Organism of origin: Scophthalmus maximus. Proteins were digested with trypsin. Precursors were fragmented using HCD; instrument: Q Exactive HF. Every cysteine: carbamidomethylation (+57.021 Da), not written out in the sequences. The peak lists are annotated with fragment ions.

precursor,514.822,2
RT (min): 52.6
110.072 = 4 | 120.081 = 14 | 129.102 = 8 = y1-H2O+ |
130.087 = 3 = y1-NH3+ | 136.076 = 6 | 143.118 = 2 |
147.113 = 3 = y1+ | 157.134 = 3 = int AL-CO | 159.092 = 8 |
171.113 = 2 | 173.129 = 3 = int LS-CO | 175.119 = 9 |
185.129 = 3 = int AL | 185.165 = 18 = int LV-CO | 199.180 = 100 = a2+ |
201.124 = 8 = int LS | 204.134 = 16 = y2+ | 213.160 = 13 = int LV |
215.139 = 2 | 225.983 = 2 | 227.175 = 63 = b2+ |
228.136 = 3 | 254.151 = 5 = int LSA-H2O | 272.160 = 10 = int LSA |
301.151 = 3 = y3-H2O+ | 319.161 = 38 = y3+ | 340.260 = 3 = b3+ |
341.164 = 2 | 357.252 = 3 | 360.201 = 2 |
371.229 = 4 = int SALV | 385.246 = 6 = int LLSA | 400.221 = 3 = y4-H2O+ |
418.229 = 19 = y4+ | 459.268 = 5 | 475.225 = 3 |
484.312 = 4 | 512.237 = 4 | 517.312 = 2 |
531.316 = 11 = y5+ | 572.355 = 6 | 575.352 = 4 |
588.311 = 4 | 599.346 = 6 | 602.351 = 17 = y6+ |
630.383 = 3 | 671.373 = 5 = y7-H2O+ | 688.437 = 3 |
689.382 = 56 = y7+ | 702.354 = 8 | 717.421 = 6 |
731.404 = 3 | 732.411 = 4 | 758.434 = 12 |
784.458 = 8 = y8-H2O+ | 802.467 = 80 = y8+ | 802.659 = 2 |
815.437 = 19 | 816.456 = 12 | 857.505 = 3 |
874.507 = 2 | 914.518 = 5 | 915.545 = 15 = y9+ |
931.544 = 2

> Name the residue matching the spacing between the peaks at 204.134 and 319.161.
The distance between the peaks is 115.027, which fits the residue mass of aspartate (D), 115.027.

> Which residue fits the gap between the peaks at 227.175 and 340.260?
Gap of 113.085 observed, consistent with residue mass 113.084 for leucine or isoleucine (L/I).

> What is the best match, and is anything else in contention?
LLLSALVDGK
How sure: high
Lower-ranked matches: none close

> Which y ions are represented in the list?
y1, y2, y3, y4, y5, y6, y7, y8 and y9.